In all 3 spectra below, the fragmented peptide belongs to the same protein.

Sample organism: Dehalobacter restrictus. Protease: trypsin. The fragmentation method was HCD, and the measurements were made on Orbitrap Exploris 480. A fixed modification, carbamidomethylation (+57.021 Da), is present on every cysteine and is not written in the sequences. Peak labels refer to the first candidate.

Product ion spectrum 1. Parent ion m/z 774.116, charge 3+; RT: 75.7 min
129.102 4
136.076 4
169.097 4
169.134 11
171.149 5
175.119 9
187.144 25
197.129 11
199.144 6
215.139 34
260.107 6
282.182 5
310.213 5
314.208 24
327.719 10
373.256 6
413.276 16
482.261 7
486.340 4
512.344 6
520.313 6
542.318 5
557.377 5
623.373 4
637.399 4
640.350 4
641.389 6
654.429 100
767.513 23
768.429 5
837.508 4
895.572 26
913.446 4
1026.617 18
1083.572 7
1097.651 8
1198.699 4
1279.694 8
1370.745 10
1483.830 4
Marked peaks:
m/z 175.119: y1 +R
m/z 373.256: y3 +VV
m/z 486.340: y4 +I
m/z 557.377: y5 +A
m/z 654.429: y6 +P
m/z 327.719: y6(2+)
m/z 767.513: y7 +I
m/z 895.572: y8 +Q
m/z 1026.617: y9 +M
m/z 1097.651: y10 +A
m/z 1198.699: y11 +T
m/z 1370.745: y13 +GD
m/z 1483.830: y14 +I
m/z 215.139: b2 +TL
m/z 314.208: b3 +V
m/z 413.276: b4 +V
m/z 512.344: b5 +V
m/z 641.389: b6 +E
m/z 837.508: b8 +PV
m/z 637.399: y6-NH3
m/z 197.129: b2-H2O
m/z 623.373: b6-H2O
m/z 187.144: a2
m/z 169.097: internal PA
m/z 171.149: internal VV-CO
m/z 199.144: internal VV
m/z 260.107: internal MQ
m/z 282.182: internal IPA
m/z 310.213: internal PVI
m/z 482.261: internal PVIGD
Candidates, best first:
#1 TLVVVEPVIGDTAMQIPAIVVR (99%)

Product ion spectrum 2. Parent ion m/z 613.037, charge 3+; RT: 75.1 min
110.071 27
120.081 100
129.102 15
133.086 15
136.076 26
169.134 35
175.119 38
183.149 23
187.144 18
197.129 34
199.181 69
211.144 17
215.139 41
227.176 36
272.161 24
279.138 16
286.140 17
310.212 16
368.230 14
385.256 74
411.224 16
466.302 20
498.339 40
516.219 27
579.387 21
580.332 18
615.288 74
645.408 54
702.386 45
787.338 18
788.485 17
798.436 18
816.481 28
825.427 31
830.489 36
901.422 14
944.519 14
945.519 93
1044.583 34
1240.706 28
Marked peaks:
m/z 175.119: y1 +R
m/z 385.256: y3 +PL
m/z 498.339: y4 +I
m/z 645.408: y5 +F
m/z 830.489: y7 +GQ
m/z 945.519: y8 +D
m/z 1044.583: y9 +V
m/z 1240.706: y11 +PV
m/z 227.176: b2 +II
m/z 368.230: y3-NH3
m/z 310.212: b3-H2O
m/z 579.387: b6-H2O
m/z 199.181: a2
m/z 169.134: internal VP-CO
m/z 183.149: internal IP-CO
m/z 187.144: internal IT-CO
m/z 197.129: internal VP
m/z 211.144: internal IP
m/z 215.139: internal IT
m/z 272.161: internal TIG
m/z 411.224: internal PVVD
m/z 120.081: imm(F)
Candidates, best first:
#1 IITIGVPVVDGQFIPLR (99%)

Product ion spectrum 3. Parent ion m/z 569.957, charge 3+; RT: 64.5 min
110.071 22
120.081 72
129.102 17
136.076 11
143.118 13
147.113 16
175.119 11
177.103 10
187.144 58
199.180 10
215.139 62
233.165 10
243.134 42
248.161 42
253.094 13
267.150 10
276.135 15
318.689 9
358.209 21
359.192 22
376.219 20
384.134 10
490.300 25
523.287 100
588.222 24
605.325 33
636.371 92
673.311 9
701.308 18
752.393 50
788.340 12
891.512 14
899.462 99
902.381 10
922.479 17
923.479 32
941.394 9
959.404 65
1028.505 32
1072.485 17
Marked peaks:
m/z 147.113: y1 +K
m/z 248.161: y2 +T
m/z 376.219: y3 +Q
m/z 523.287: y4 +F
m/z 636.371: y5 +L
m/z 318.689: y5(2+)
m/z 588.222: b5
m/z 701.308: b6 +L
m/z 788.340: b7 +S
m/z 902.381: b9 +GG
m/z 959.404: b10 +G
m/z 1072.485: b11 +L
m/z 129.102: y1-H2O
m/z 358.209: y3-H2O
m/z 359.192: y3-NH3
m/z 941.394: b10-H2O
m/z 177.103: a2
m/z 673.311: a6
m/z 253.094: internal HD
m/z 276.135: internal FQ
m/z 384.134: internal MHD
m/z 110.071: imm(H)
m/z 120.081: imm(F)
Candidates, best first:
#1 GFMHDLSGGGLLFQTK (99%)

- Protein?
  Pilus assembly protein PilZ (GQ588_11545, A0A857DLG8).

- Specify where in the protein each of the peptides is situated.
  IITIGVPVVDGQFIPLR (37-53), GFMHDLSGGGLLFQTK (127-142), TLVVVEPVIGDTAMQIPAIVVR (149-170).

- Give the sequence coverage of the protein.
  The coverage comes to 55 of 214 residues, or 26%.